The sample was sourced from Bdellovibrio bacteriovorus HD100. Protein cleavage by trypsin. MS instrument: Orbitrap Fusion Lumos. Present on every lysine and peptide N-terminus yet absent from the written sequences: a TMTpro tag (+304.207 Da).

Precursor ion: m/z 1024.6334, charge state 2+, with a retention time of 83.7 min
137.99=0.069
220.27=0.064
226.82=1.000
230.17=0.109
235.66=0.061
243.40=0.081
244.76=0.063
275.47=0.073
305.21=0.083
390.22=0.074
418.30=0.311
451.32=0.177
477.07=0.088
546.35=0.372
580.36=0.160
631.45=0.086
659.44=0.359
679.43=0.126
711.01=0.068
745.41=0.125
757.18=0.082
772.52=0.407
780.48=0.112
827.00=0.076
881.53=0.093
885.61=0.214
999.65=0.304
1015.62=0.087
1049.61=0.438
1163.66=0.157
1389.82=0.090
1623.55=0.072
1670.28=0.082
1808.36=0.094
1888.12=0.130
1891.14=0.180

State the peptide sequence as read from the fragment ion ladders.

Since the precursor at m/z 1024.6334 has charge 2+, its neutral mass is 2047.252 Da.

The y ions, taken from the C-terminus, build up from water plus a proton (19.018):
y1 451.32: +432.30 = K(+304.21)
y2 580.36: +129.04 = E
y3 679.43: +99.07 = V
y4 780.48: +101.05 = T
y5 881.53: +101.05 = T
y7 1049.61: +168.08 = a gap that may be A + P (this step gives no order)
y8 1163.66: +114.05 = N
y10 1389.82: +226.16 = possibly L/I + L/I
From: last y ion; to: whole peptide (MH+); difference: 658.44 = unidentified residues

The b ions, taken from the N-terminus, build up from a proton (1.007):
b1 418.30: +417.29 = L/I with the terminal +304.21
b2 546.35: +128.05 = Q
b3 659.44: +113.09 = L/I
b4 772.52: +113.08 = L/I
b5 885.61: +113.09 = L/I
b6 999.65: +114.04 = N

From these steps alone: LQLLLN{168.08}TTVEK. Mass does not tell L from I, so L stands for either.

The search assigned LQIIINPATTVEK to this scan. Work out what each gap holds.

Gap 168.08 -> PA (168.090)
Total: 2047.254 Da calculated, 2047.252 Da from the precursor.

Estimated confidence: very high
Marked peaks: {"cleaved tag": 305.21, "b(1)": 418.30, "y(1)": 451.32, "b(2)": 546.35, "y(2)": 580.36, "a(3)": 631.45, "b(3)": 659.44, "y(3)": 679.43, "b(4)": 772.52, "y(4)": 780.48, "y(5)": 881.53, "b(5)": 885.61, "b(6)": 999.65, "y(7)": 1049.61, "y(8)": 1163.66, "y(10)": 1389.82}